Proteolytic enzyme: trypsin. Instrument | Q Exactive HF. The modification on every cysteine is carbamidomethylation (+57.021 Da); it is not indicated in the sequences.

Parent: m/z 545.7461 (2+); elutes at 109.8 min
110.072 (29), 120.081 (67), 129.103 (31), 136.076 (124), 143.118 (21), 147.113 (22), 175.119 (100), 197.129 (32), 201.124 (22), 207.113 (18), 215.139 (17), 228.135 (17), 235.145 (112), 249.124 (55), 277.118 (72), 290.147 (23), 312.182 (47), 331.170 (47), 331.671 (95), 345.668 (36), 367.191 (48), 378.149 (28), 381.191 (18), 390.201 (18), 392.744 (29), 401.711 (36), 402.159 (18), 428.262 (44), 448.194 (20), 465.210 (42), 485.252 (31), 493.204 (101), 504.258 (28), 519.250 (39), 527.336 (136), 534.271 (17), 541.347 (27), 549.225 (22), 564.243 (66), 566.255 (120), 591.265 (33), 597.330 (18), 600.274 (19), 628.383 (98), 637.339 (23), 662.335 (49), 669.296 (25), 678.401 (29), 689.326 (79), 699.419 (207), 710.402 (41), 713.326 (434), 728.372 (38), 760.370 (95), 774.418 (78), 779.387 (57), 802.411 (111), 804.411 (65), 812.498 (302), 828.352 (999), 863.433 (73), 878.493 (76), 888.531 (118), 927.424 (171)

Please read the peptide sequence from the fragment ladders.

The precursor's neutral mass is 1089.478 Da, given m/z 545.7461 and charge 2+.

For the y series, read from the C-terminus and start from water plus a proton (19.018):
y1 175.119: +156.101 = R
y2 290.147: +115.028 = D
y4 566.255: +276.108 = possibly E + F
y5 713.326: +147.071 = F
y6 828.352: +115.026 = D
y7 927.424: +99.072 = V
From the last y ion up to MH+: 163.06 = Y

Reading, N- to C-terminus: YVDF[gap 276.108]DR (unresolved stretches are given as masses).

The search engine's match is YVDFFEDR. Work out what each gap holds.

The gap of 276.108 is FE, calculated 276.111.
Total: 1089.477 Da calculated, 1089.478 Da from the precursor.

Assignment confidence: 99%
Labelled peaks:
  175.119 y1
  290.147 y2
  566.255 y4
  713.326 y5
  828.352 y6
  927.424 y7
  402.159 y3-NH3
  549.225 y4-NH3
  235.145 a2
  120.081 Imm-F
  136.076 Imm-Y
Probable second peptide in the scan: FEIATPALAR (2+), giving b2 277.118, b3 390.201, y6 628.383, y7 699.419, y8 812.498